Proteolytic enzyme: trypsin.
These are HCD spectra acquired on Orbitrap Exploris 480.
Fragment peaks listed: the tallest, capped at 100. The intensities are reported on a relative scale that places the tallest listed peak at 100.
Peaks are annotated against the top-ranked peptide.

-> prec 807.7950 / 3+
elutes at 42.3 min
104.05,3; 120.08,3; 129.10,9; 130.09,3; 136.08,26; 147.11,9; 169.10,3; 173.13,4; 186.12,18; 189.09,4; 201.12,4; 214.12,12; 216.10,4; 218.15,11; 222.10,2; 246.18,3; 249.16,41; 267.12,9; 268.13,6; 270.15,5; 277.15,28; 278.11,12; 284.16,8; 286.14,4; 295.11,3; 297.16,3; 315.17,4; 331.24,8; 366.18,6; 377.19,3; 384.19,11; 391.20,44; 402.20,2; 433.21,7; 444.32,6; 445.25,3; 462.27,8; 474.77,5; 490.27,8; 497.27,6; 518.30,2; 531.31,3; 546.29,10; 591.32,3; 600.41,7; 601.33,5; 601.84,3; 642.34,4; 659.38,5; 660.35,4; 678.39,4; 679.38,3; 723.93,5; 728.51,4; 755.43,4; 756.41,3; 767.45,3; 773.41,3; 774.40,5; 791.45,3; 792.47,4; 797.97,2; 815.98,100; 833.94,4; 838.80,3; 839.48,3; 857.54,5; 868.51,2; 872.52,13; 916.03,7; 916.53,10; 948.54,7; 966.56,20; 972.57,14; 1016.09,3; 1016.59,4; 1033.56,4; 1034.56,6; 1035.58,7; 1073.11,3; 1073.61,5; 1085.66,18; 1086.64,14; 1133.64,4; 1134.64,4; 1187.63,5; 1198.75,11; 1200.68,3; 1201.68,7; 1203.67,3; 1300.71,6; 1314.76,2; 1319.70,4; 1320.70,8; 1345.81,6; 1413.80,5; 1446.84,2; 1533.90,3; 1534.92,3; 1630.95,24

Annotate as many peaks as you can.
147.11: y1; 218.15: y2; 331.24: y3; 444.32: y4; 600.41: y6; 728.51: y7; 857.54: y8; 972.57: y9; 1085.66: y10; 1198.75: y11; 1345.81: y12; 1446.84: y13; 723.93: y13++; 1533.90: y14; 767.45: y14++; 1630.95: y15; 815.98: y15++; 872.52: y16++; 916.03: y17++; 966.56: y18++; 1016.09: y19++; 1073.11: y20++; 277.15: b2; 391.20: b3; 490.27: b4; 591.32: b5; 129.10: y1-H2O; 130.09: y1-NH3; 201.12: y2-NH3; 773.41: b7-H2O; 774.40: b7-NH3; 1319.70: b12-NH3; 249.16: a2; 462.27: a4; 186.12: KG internal; 189.09: TS internal; 214.12: NV internal; 268.13: PST-H2O internal; 278.11: YN internal; 286.14: PST internal; 297.16: NVT-H2O internal; 315.17: NVT internal; 377.19: YNV internal; 402.20: NVTS internal; 433.21: PSTF internal; 546.29: PSTFI internal; 659.38: PSTFIL internal; 120.08: Imm-F; 136.08: Imm-Y; 916.53: y17++ M+1; 1016.59: y19++ M+1; 1073.61: y20++ M+1; 1534.92: y14 M+1

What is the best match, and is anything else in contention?
LYNVTSIPSTFILDEKGVIIAK
Probability correct: 99%
Other possibilities: -